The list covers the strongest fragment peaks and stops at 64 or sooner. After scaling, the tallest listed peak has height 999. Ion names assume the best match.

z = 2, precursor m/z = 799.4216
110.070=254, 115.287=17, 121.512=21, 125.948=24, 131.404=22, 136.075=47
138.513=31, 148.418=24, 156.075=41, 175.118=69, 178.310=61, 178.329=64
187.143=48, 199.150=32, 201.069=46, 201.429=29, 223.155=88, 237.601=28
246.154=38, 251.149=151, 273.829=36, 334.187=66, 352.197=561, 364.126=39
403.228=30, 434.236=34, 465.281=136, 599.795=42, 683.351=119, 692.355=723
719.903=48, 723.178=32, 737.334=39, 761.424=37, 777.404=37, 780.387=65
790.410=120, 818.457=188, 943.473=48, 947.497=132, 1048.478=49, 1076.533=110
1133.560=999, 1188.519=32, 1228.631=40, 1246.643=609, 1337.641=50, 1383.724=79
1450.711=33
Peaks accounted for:
* 175.118 = y1
* 246.154 = y2
* 818.457 = y8
* 947.497 = y9
* 1076.533 = y10
* 1133.560 = y11
* 1246.643 = y12
* 692.355 = y13++
* 352.197 = b3
* 465.281 = b4
* 780.387 = b7
* 1228.631 = y12-H2O
* 683.351 = y13-H2O++
* 334.187 = b3-H2O
* 187.143 = a2
* 790.410 = p-H2O++
* 223.155 = int. LH-CO
* 251.149 = int. LH
* 110.070 = H immonium
Match: TLHLGEEGGTIMIAR (confident, 99%)
Explained intensity: 80%
Bond coverage: 8 of 14
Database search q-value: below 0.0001
Observed mass: 1596.829 Da
Cleavage: one end was not made by the enzyme
Residues whose order the peaks leave open: T1-L2, G8-I13

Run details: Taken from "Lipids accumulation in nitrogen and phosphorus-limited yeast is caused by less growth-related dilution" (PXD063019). Organisms in this study: Yarrowia lipolytica and Rhodotorula toruloides. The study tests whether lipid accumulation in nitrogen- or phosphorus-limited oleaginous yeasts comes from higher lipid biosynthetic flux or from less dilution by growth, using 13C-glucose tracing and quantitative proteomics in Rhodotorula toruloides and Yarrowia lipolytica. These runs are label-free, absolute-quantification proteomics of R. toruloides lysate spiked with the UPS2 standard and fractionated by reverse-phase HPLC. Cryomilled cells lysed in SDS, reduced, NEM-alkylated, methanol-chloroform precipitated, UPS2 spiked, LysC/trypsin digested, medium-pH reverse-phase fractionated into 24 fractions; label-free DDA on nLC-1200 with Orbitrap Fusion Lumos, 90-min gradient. Sample details: strain: IFO0880; material: cells; method: label-free data-dependent acquisition, Orbitrap Fusion Lumos. The enzyme used for digestion was trypsin. Ion dissociation was performed by HCD.